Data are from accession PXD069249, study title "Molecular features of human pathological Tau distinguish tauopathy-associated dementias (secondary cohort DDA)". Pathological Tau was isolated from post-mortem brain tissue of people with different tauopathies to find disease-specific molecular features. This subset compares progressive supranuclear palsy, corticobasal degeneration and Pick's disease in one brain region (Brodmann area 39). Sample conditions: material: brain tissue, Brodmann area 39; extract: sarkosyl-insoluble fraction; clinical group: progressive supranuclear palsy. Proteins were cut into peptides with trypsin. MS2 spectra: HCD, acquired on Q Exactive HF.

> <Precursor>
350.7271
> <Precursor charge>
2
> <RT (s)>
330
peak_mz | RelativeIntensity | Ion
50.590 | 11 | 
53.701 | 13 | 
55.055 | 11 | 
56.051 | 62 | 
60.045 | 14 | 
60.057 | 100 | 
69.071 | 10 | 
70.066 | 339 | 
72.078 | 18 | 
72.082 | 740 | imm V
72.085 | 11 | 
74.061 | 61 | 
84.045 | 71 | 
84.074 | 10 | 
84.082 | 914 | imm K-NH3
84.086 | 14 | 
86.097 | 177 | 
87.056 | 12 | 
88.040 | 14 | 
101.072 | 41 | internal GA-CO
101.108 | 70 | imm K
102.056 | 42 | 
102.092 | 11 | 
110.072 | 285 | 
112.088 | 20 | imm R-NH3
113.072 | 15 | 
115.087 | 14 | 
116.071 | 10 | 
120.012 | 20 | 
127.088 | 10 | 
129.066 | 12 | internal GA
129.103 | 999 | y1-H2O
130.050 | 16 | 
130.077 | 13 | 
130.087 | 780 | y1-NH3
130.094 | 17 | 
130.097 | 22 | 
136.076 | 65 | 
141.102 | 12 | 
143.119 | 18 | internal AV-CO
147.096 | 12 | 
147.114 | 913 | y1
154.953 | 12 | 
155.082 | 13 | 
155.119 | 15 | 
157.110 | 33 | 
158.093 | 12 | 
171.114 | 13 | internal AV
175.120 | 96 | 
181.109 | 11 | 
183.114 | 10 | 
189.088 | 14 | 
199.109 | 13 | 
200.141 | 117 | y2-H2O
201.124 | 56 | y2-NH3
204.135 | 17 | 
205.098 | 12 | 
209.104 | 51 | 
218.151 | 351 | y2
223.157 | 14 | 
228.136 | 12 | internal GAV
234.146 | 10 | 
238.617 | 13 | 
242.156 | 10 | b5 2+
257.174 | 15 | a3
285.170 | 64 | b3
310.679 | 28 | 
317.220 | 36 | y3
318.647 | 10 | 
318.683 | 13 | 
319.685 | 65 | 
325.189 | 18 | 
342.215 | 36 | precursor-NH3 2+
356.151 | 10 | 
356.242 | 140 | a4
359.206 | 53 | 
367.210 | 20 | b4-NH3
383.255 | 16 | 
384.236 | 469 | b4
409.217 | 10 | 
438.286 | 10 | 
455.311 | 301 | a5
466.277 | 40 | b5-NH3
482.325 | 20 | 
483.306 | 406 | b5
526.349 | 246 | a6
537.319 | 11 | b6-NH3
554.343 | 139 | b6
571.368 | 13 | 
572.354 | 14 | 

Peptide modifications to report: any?
No modifications to list.

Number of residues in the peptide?
A total of 7 residues.

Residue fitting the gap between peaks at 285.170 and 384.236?
Here the gap is 99.066, a match for valine (V) with its residue mass of 99.068.

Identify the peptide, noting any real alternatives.
* RGAVVAK	fairly high, 85%

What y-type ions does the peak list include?
y1, y2 and y3.

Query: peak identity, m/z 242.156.
The identity of the m/z 242.156 peak is b5 2+: the first 5 residues (RGAVV), charge 2+.

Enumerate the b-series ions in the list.
b3, b4, b5 and b6.